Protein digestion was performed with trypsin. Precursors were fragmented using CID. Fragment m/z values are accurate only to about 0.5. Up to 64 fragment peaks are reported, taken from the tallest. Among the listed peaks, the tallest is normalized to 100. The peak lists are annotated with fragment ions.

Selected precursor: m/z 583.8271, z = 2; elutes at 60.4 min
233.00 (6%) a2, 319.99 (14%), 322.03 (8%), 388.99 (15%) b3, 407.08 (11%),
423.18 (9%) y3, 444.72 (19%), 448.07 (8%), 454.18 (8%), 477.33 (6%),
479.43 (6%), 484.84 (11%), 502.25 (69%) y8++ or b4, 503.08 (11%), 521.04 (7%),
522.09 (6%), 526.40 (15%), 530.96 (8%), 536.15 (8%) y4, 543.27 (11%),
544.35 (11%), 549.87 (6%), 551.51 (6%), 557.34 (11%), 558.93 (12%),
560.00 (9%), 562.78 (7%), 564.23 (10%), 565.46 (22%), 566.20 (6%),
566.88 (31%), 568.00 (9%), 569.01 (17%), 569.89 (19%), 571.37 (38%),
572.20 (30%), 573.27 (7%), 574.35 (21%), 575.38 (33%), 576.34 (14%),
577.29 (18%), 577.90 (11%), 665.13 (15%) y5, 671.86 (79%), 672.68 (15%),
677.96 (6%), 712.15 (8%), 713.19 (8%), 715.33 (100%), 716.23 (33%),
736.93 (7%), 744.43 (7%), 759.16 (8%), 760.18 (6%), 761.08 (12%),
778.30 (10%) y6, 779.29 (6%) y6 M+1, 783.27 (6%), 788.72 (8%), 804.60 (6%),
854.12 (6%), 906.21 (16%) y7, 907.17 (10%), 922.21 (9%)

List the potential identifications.
YPQIELYLK
Confidence in the match: very strong
Runners-up: none

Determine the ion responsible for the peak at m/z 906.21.
Peak at m/z 906.21, assigned y7: the last 7 residues (QIELYLK), charge 1+.

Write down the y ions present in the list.
y3, y4, y5, y6 and y7.

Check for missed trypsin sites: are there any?
None.

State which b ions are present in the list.
b3.